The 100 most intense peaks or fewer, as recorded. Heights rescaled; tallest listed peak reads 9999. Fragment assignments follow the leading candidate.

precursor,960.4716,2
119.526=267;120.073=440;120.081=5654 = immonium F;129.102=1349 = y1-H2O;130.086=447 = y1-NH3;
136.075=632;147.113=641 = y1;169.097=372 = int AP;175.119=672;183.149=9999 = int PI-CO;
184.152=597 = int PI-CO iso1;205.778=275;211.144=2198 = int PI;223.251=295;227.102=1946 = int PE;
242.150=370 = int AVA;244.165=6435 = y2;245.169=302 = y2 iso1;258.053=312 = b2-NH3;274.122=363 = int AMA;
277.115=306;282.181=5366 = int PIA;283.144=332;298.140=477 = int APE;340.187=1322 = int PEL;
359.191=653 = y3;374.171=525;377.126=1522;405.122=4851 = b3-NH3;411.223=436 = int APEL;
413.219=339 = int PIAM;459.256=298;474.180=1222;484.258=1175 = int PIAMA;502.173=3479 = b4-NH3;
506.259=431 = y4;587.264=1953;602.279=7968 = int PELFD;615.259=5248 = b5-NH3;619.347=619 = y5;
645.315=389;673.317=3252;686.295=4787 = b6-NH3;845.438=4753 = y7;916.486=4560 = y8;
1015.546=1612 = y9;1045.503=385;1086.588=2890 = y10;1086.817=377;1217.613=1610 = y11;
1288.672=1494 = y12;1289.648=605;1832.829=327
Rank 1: C[Carbamidomethyl]NFPIAMAVAPELFDPK
Estimated confidence: very high, 99%
Alternatives: nothing close
Elemental formula: C88H134N20O24S2
Calculated monoisotopic mass: 1918.9321 Da
Share of listed intensity explained: 86%
Bonds covered: 11 of 16
Measured neutral mass: 1918.929 Da
Residues the ladder does not order: C1-I5, P11-E12

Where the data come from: The study covers Spodoptera frugiperda and Trichoplusia ni. Recorded for this sample: strain: Sf21; material: cells; extract: tryptic peptides, high pH reversed-phase prefractionated; method: MaxQuant Andromeda peak list, HCD FTMS. The protease here was trypsin. Fragment m/z values are singly charged equivalents where a charge could be assigned, and as recorded otherwise.